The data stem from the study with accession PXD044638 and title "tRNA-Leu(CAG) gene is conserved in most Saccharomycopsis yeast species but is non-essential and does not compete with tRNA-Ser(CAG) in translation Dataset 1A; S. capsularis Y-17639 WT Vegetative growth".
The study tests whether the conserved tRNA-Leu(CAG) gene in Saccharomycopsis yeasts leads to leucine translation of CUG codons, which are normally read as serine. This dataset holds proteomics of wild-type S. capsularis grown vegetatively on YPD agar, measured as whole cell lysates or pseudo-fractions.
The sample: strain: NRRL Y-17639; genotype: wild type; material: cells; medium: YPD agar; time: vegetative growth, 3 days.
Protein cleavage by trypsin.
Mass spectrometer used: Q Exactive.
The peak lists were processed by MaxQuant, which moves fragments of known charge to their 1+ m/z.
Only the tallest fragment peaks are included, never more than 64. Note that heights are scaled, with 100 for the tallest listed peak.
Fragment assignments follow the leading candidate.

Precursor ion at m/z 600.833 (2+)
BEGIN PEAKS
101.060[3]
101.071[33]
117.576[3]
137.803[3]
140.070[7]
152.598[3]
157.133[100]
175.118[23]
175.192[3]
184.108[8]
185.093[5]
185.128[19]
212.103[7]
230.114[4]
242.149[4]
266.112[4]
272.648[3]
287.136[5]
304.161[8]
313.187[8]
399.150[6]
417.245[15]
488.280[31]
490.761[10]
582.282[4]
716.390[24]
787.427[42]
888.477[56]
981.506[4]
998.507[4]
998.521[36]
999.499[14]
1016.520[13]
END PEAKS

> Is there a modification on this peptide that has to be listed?
Yes. Modification(s): deamidation on N6.

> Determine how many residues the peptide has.
Length: 11 residues.

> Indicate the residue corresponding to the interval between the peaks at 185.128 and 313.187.
With a residue mass of 128.059, glutamine (Q) matches the gap of 128.059.

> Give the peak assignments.
immonium Q = 101.07, a2 = 157.13, y1 = 175.12, b2 = 185.13, int QT-H2O = 212.10, int QT = 230.11, int IQ = 242.15, y2-NH3 = 287.14, y2 = 304.16, b3 = 313.19, y3 = 417.25, y4 = 488.28, b6-H2O = 582.28, y6 = 716.39, y7 = 787.43, y8 = 888.48, y9-H2O = 998.52, y9-NH3 = 999.50

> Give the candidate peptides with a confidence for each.
AIQTAN[Deamidated]LALER (confidence 95%)

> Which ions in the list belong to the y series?
y1, y2, y3, y4, y6, y7 and y8.

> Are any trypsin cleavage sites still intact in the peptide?
No missed cleavages.

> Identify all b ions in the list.
b2 and b3.

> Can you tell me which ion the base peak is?
m/z 157.133 is a2: the first 2 residues (AI), charge 1+, minus CO.